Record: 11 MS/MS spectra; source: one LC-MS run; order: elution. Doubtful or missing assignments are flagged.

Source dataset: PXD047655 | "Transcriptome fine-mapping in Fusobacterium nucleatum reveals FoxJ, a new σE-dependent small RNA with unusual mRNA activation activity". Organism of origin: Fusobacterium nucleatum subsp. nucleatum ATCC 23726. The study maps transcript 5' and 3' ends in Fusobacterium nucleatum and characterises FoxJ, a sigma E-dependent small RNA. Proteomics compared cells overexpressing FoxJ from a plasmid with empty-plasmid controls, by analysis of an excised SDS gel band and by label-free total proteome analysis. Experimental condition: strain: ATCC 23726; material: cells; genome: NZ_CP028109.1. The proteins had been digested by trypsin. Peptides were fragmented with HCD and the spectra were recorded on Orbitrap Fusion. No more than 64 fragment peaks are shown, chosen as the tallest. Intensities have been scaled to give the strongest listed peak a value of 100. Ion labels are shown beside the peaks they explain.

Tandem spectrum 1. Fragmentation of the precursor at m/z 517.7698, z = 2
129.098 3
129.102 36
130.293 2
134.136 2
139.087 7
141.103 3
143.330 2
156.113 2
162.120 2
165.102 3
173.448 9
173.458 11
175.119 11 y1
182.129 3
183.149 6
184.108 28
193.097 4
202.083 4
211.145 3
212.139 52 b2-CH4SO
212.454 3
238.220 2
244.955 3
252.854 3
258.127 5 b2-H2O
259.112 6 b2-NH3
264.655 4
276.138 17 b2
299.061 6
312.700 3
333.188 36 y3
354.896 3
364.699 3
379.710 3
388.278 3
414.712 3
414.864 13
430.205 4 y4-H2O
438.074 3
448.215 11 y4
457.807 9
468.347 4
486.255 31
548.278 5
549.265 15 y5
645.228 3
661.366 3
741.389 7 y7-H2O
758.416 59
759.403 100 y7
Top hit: M(ox)KPITN(deam)GTR [high]
Theoretical neutral mass: 1033.5226 Da; Protein's organism: Fusobacterium nucleatum; Measured neutral mass: 1033.525 Da

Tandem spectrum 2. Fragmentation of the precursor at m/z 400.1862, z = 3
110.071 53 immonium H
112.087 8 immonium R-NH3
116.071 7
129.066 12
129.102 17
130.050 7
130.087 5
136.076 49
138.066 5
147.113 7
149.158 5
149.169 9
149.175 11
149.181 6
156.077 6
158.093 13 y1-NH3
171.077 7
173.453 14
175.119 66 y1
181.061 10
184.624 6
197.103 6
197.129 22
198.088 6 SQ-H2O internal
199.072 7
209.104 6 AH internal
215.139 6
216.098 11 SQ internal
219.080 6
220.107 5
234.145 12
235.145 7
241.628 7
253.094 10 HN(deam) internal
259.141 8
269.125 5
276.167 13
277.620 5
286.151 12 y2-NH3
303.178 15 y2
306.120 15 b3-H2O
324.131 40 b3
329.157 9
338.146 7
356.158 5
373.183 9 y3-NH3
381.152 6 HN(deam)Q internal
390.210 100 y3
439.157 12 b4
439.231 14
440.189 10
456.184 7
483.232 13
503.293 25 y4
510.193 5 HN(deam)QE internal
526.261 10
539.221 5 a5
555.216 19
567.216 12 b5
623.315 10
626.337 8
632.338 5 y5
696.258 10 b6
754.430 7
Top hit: DAHN(deam)QELSQR [high]
Theoretical neutral mass: 1197.5374 Da; Protein's organism: Fusobacterium nucleatum; Measured neutral mass: 1197.537 Da

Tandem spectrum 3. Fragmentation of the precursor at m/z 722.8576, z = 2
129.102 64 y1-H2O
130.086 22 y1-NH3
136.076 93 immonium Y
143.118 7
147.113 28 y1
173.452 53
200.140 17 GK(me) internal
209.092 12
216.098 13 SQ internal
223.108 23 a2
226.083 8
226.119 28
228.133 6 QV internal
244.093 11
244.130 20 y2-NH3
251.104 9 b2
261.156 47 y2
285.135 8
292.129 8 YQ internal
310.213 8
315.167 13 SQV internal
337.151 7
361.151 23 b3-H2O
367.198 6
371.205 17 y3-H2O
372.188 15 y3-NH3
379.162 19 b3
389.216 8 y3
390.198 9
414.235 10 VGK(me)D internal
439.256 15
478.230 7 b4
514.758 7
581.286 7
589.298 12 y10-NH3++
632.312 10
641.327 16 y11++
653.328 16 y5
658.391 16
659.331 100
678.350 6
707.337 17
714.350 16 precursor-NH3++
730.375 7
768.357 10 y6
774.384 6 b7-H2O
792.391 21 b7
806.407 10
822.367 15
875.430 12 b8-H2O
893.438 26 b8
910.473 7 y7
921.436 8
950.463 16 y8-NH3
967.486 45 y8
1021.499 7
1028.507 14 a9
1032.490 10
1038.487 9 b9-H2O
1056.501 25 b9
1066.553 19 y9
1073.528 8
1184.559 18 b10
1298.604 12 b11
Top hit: YSQVGK(me)DTYQNK [fairly high]
Theoretical neutral mass: 1443.6994 Da; Protein's organism: Fusobacterium nucleatum; Measured neutral mass: 1443.701 Da

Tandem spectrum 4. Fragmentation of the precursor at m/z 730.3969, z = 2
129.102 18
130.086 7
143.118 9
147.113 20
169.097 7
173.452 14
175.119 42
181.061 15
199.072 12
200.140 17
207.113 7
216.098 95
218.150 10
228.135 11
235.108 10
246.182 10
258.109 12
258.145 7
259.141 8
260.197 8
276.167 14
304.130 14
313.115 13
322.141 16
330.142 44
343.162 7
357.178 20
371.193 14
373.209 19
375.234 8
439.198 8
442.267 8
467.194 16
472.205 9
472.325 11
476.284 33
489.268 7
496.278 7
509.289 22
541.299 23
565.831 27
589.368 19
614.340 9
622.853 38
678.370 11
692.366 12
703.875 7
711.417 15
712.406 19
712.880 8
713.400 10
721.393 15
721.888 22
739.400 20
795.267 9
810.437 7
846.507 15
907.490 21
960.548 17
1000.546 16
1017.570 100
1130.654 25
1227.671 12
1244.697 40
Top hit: unknown
Measured neutral mass: 1458.779 Da

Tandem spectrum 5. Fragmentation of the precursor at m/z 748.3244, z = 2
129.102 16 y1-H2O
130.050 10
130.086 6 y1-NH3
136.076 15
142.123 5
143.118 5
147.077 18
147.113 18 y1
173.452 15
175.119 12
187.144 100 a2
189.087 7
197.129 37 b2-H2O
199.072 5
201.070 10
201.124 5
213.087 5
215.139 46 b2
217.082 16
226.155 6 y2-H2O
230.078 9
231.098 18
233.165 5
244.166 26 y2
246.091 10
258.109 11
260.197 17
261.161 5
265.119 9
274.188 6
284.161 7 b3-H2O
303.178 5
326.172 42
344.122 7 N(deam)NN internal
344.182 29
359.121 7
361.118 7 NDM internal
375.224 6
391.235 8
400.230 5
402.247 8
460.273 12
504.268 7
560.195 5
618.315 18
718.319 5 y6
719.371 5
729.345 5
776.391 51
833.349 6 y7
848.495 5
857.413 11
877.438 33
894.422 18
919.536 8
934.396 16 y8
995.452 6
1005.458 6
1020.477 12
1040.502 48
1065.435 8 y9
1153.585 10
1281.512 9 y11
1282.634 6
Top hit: TLSEMTN(deam)NNDMPK [fairly high]
Theoretical neutral mass: 1494.6330 Da; Protein's organism: Fusobacterium nucleatum; Measured neutral mass: 1494.634 Da

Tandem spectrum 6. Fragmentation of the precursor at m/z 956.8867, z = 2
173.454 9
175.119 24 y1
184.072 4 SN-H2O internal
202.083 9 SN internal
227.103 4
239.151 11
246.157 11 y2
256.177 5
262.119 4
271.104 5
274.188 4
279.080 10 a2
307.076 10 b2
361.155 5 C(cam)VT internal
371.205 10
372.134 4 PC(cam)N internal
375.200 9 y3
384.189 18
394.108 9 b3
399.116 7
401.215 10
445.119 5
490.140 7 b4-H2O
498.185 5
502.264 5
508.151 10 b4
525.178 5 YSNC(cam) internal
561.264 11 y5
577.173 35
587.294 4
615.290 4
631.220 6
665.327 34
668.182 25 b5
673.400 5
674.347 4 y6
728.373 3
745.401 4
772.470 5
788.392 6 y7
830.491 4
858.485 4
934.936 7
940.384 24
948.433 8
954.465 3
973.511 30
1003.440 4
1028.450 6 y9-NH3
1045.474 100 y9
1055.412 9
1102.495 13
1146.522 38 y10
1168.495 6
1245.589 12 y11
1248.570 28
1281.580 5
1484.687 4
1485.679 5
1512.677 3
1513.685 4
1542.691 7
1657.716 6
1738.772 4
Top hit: C(pyrocam)YSNC(cam)VTPC(cam)NLGEEAR [medium]
Measured neutral mass: 1911.759 Da

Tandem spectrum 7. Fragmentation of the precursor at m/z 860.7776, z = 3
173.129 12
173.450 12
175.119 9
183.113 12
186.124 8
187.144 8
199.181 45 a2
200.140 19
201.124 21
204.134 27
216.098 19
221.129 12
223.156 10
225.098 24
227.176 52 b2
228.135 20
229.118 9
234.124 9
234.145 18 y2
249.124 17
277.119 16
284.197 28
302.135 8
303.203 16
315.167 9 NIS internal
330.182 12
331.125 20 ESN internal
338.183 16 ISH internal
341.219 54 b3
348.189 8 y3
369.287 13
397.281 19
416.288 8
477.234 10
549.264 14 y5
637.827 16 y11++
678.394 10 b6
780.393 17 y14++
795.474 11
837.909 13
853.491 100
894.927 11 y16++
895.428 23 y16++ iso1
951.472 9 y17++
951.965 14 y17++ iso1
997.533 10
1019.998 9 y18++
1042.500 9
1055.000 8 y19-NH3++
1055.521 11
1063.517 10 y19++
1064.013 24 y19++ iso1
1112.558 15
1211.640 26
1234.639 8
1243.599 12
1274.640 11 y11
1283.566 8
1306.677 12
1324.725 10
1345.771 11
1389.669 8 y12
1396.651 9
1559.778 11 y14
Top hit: ILNISHIDNGIDNLNRVESNNSK at M+1 [low]; ILNISHIDN(deam)GIDNLNRVESNNSK [low]
Protein's organism: Fusobacterium nucleatum; Measured neutral mass: 2579.311 Da (M+1 peak)

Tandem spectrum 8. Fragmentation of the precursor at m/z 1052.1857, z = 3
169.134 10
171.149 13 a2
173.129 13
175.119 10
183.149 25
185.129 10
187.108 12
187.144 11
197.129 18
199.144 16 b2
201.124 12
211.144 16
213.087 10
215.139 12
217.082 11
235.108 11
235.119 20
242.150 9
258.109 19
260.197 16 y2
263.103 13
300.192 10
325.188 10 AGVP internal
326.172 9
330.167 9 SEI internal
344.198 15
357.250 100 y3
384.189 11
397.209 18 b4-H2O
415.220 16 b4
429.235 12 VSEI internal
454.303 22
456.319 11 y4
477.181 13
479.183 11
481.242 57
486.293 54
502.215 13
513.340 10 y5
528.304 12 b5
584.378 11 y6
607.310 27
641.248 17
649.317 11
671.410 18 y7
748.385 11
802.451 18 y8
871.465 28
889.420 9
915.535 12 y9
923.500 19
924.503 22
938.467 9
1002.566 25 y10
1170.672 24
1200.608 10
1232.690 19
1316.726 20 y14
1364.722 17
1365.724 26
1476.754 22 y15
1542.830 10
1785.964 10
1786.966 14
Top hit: VVSEITESN(deam)GSSSQASIC(cam)GGSLSLMSAGVPIK at M+1 [medium]; VVSEITESNGSSSQASIC(cam)GGSLSLMSAGVPIK at M+2 [very low]
Protein's organism: Fusobacterium nucleatum; Measured neutral mass: 3153.535 Da (M+1 peak)

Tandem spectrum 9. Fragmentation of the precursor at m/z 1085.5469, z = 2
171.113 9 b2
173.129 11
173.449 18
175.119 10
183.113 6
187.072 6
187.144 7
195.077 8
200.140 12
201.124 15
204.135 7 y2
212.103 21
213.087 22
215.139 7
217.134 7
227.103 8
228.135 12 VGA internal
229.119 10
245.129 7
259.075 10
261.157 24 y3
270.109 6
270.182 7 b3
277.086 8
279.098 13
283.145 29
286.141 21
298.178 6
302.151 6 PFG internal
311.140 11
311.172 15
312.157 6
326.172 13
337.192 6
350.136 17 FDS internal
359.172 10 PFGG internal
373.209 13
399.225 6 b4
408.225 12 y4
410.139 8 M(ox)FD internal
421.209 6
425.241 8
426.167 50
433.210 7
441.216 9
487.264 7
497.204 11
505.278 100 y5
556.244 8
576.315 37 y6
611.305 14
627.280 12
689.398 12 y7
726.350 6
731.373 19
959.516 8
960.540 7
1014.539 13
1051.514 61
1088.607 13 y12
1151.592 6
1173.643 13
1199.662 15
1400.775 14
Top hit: GLVEM(ox)FDSSVGAGTILAPFGGK at M+1 [high]
Theoretical neutral mass: 2168.0824 Da; Protein's organism: Fusobacterium nucleatum; Measured neutral mass: 2169.079 Da (M+1 peak)

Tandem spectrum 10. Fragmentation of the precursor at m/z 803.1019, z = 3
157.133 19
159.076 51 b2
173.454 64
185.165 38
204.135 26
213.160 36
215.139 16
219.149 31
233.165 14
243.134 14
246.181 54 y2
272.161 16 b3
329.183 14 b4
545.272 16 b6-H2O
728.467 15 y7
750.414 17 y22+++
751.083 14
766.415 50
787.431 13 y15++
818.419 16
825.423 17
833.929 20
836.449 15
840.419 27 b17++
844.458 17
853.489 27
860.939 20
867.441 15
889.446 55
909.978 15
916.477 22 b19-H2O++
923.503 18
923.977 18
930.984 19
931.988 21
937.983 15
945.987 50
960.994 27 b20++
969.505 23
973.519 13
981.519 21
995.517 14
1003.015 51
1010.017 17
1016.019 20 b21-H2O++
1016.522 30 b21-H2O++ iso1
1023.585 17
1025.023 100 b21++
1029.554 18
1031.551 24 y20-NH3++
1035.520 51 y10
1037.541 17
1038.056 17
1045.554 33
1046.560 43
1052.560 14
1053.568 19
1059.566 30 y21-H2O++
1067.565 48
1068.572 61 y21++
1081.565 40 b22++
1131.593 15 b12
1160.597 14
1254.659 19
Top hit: SAIGSFLGTLSPLKPGDLGAQIVK with a calcium ion in place of two protons (+37.947 Da); the site is not settled [low]
Measured neutral mass: 2406.284 Da

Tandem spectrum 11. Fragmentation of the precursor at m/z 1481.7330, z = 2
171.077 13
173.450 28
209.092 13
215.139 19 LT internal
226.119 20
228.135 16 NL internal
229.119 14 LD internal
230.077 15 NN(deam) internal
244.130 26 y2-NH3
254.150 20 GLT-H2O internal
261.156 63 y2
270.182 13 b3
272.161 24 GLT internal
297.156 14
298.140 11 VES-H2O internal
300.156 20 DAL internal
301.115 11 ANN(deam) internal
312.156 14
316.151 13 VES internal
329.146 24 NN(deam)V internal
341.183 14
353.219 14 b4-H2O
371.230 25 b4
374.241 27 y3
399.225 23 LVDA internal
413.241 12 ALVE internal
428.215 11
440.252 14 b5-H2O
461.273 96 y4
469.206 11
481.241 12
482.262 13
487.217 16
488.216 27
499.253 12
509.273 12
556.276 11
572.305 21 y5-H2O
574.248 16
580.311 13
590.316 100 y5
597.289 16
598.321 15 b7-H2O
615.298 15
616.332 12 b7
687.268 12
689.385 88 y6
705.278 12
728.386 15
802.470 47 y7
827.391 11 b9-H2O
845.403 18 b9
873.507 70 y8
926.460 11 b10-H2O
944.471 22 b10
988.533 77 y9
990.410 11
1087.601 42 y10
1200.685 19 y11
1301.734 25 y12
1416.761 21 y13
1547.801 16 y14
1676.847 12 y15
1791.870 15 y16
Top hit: VGLTSSANN(deam)VNLDEMDTLVDALVESLNK [medium]; VGLTSSAN(deam)NVNLDEMDTLVDALVESLNK [very low]
Protein's organism: Fusobacterium nucleatum; Measured neutral mass: 2961.451 Da